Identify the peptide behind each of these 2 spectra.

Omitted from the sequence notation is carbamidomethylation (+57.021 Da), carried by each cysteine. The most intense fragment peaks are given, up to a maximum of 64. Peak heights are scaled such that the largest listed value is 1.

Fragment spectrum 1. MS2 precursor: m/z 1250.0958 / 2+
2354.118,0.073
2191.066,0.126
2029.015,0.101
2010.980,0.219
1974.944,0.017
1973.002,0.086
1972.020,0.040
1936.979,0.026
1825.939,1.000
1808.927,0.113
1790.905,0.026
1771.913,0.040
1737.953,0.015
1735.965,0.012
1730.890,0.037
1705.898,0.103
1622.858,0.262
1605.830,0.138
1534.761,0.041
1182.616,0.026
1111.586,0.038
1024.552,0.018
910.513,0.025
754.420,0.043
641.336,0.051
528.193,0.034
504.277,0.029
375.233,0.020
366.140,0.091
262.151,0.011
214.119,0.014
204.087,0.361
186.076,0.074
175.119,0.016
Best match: VNLN[Glycan:HexNAc2Hex2Fuc1]ASNGVLHELSR (good)
Annotated peaks: 175.12 = y1+, 186.08 = ox HexNAc-H2O, 204.09 = ox HexNAc, 214.12 = b2+, 262.15 = y2+, 366.14 = ox HexHexNAc, 375.23 = y3+, 504.28 = y4+, 528.19 = ox Hex2HexNAc, 641.34 = y5+, 754.42 = y6+, 910.51 = y8+, 1024.55 = y9+, 1111.59 = y10+, 1182.62 = y11+, 1622.86 = Y0+, 1825.94 = Y1+, 2029.02 = Y2+, 2191.07 = Y3+

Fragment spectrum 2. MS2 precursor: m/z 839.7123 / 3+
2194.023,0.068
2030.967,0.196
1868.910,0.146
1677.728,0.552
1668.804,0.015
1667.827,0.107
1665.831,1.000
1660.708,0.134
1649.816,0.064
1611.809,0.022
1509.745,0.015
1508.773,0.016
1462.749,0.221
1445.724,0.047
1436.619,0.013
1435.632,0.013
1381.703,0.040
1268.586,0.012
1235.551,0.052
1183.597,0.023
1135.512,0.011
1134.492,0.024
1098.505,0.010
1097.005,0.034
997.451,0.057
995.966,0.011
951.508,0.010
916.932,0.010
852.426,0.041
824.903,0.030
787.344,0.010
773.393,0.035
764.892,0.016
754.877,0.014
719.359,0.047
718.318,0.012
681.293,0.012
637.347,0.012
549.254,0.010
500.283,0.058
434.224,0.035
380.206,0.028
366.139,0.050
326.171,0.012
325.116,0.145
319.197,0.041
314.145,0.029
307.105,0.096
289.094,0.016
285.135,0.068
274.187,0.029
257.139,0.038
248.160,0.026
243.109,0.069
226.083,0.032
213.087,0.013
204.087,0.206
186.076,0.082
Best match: HFIN[Glycan:HexNAc2Hex4]VTNHPEVR (good)
Annotated peaks: 186.08 = ox HexNAc-H2O, 204.09 = ox HexNAc, 257.14 = a2+, 274.19 = y2+, 285.14 = b2+, 326.17 = PEV internal, 366.14 = ox HexHexNAc, 380.21 = b3-H2O+, 500.28 = y4+, 637.35 = y5+, 852.43 = y7+, 951.51 = y8+, 1097.01 = Y4++, 1462.75 = Y0+, 1665.83 = Y1+, 1868.91 = Y2+, 2030.97 = Y3+

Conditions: The sample was prepared from Nematostella vectensis. The sample was digested using trypsin. Acquired on Q Exactive. These are deconvoluted peaks, so an ion of higher charge, the precursor included, can appear at its 1+ m/z.